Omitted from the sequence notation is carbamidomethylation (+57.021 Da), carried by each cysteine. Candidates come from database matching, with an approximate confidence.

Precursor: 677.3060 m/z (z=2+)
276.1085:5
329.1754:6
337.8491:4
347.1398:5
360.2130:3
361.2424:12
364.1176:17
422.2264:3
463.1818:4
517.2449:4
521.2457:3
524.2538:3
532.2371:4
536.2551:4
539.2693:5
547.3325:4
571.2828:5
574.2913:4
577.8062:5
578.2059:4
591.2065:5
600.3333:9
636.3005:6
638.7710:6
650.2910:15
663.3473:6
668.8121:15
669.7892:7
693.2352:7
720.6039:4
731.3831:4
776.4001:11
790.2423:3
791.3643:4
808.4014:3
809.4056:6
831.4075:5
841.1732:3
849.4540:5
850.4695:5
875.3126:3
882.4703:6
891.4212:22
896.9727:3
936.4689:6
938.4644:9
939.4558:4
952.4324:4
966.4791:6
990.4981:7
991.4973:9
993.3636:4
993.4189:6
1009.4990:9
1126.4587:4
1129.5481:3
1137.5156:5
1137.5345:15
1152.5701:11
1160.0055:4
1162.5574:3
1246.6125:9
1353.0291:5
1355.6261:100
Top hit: SEM(ox)VDDNWK(hib)K (confidence 85%)
Share of listed intensity explained: 20%
Bond coverage: 7 of 9
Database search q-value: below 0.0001
Residues the ladder does not order: S1-E2, K9-K10
Interpreted peaks:
276.1085:5 = none
329.1754:6 = none
337.8491:4 = none
347.1398:5 = none
360.2130:3 = none
361.2424:12 = y2
364.1176:17 = b3
422.2264:3 = none
463.1818:4 = b4
517.2449:4 = none
521.2457:3 = none
524.2538:3 = none
532.2371:4 = none
536.2551:4 = none
539.2693:5 = none
547.3325:4 = y3
571.2828:5 = none
574.2913:4 = none
577.8062:5 = none
578.2059:4 = b5
591.2065:5 = none
600.3333:9 = none
636.3005:6 = none
638.7710:6 = none
650.2910:15 = none
663.3473:6 = none
668.8121:15 = none
669.7892:7 = none
693.2352:7 = b6
720.6039:4 = none
731.3831:4 = none
776.4001:11 = y5
790.2423:3 = b7-17
791.3643:4 = none
808.4014:3 = none
809.4056:6 = none
831.4075:5 = none
841.1732:3 = none
849.4540:5 = none
850.4695:5 = none
875.3126:3 = none
882.4703:6 = none
891.4212:22 = y6
896.9727:3 = none
936.4689:6 = none
938.4644:9 = none
939.4558:4 = none
952.4324:4 = none
966.4791:6 = none
990.4981:7 = y7
991.4973:9 = none
993.3636:4 = b8
993.4189:6 = none
1009.4990:9 = none
1126.4587:4 = none
1129.5481:3 = none
1137.5156:5 = y8
1137.5345:15 = none
1152.5701:11 = none
1160.0055:4 = none
1162.5574:3 = none
1246.6125:9 = none
1353.0291:5 = none
1355.6261:100 = none

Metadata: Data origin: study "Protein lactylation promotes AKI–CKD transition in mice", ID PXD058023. Organism of origin: Mus musculus. Digestion: trypsin. Data were collected on timsTOF Pro. Where isotope peaks gave a fragment's charge, it was converted to its singly charged m/z.